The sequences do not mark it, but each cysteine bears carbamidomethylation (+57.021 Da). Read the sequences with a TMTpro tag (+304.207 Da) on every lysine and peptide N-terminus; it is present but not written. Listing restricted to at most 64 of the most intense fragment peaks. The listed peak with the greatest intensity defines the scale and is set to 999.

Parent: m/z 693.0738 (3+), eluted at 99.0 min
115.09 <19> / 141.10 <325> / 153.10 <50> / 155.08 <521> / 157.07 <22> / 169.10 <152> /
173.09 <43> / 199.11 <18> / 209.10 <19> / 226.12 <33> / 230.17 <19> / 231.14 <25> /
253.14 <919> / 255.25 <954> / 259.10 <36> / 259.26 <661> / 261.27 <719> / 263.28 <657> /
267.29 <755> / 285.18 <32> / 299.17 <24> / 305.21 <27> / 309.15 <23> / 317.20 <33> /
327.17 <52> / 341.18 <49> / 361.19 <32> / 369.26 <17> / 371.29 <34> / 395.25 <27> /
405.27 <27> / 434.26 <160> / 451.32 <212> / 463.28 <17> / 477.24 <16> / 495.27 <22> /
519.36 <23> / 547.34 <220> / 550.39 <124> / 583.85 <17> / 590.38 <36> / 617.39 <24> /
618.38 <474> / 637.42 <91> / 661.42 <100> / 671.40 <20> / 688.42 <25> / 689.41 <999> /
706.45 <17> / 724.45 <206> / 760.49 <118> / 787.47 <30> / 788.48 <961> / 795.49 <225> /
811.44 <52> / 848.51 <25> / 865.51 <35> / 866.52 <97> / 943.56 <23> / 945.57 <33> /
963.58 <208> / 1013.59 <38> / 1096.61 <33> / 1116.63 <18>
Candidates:
#1 EIAAVPGATPAASSVK	0.99
PTMs: only the fixed ones; Chemical formula: C80[13C]14H159N19[15N]4O28; Calculated mass: 2076.2076 Da; Precursor mass error: -3.9 ppm; Bond coverage: 12 of 15; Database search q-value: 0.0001
Fragment annotation: 226.12 PGA internal, 341.18 ATPA internal, 451.32 y1, 547.34 b2, 550.39 y2, 590.38 a3, 618.38 b3, 637.42 y3, 661.42 a4, 671.40 b4-H2O, 689.41 b4, 724.45 y4, 760.49 a5, 788.48 b5, 795.49 y5, 848.51 y6-H2O, 866.52 y6, 945.57 y7-H2O, 963.58 y7, 1013.59 b8

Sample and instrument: The sample is from Cricetulus griseus. Experimental condition: run type: fraction series; strain: CHO-K1 GS; material: cells; extract: tryptic peptides, high pH reversed-phase fraction; fraction: fraction 3. Digest: trypsin. Instrument: timsTOF Pro.